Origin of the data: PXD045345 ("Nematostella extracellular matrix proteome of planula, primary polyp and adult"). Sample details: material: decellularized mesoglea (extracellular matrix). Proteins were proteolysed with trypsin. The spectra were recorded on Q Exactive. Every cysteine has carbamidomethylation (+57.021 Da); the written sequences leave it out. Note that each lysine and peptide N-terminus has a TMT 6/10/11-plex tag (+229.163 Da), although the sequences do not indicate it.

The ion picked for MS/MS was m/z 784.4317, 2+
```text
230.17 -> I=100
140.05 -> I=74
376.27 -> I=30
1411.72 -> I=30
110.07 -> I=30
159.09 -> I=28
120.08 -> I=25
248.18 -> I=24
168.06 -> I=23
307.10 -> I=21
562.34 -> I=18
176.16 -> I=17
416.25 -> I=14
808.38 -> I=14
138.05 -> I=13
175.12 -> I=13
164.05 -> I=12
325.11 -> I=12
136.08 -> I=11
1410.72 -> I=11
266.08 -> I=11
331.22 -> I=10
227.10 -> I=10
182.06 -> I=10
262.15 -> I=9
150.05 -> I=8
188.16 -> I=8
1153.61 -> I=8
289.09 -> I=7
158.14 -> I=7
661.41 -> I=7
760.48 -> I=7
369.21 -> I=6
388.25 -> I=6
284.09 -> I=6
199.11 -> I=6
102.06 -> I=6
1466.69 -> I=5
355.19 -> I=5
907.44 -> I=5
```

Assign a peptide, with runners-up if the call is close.
WYNDVVGEK, probability 0.99

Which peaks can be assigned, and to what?
| m/z | ion |
|---|---|
| 230.17 | intact tag |
| 376.27 | y1 |
| 159.09 | imm. W |
| 562.34 | y3 |
| 416.25 | b1 |
| 808.38 | b4 |
| 136.08 | imm. Y |
| 661.41 | y4 |
| 760.48 | y5 |
| 388.25 | a1 |
| 102.06 | imm. E |
| 907.44 | b5 |

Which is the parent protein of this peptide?
Acetyl-coenzyme A synthetase (NEMVEDRAFT_v1g187737, A7SAZ3), residues 337 to 345.

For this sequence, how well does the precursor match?
Calc. m/z 784.4297, error +2.6 ppm.

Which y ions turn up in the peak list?
y1, y3, y4 and y5.

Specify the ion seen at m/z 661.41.
m/z 661.41 is y4: the last 4 residues (VGEK), charge 1+.